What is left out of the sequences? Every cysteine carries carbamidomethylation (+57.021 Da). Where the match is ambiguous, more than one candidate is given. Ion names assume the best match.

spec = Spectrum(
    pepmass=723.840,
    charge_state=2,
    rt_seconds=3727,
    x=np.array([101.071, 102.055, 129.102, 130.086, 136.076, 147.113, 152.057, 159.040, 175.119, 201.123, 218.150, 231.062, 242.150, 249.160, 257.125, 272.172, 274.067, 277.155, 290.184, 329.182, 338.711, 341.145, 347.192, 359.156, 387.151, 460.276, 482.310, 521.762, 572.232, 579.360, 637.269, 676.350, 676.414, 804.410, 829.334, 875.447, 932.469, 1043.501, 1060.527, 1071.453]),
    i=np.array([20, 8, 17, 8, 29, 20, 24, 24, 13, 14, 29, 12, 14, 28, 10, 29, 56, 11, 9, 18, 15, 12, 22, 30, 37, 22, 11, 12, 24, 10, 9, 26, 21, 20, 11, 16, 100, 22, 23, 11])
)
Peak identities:
147.113 y1
218.150 y2
347.192 y3
460.276 y4
676.350 y6
804.410 y7
875.447 y8
932.469 y9
1060.527 y10
159.040 b1
274.067 b2
387.151 b3
572.232 b5
129.102 y1-H2O
130.086 y1-NH3
201.123 y2-NH3
329.182 y3-H2O
1043.501 y10-NH3
521.762 y10-H2O++
359.156 a3
242.150 int(LQ)
257.125 int(QGA)
101.071 immonium Q
102.055 immonium E
Rank 1: (carb)-DDLQGAQSEIEAK (0.99)
Mods: carbamylation on the N-terminus
Calculated mass: 1445.6634 Da
Explained intensity: 70%
Backbone bonds with an ion: 11 of 12
Protein match: Sarcolemmal membrane-associated protein (SLMAP, Q14BN4)
Taxon: Homo sapiens
Measured neutral mass: 1445.665 Da
Order taken from the database: S8-E9

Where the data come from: organism=Homo sapiens. Experimental condition: method: Q Exactive. Digest: trypsin. The spectra were recorded with HCD fragmentation.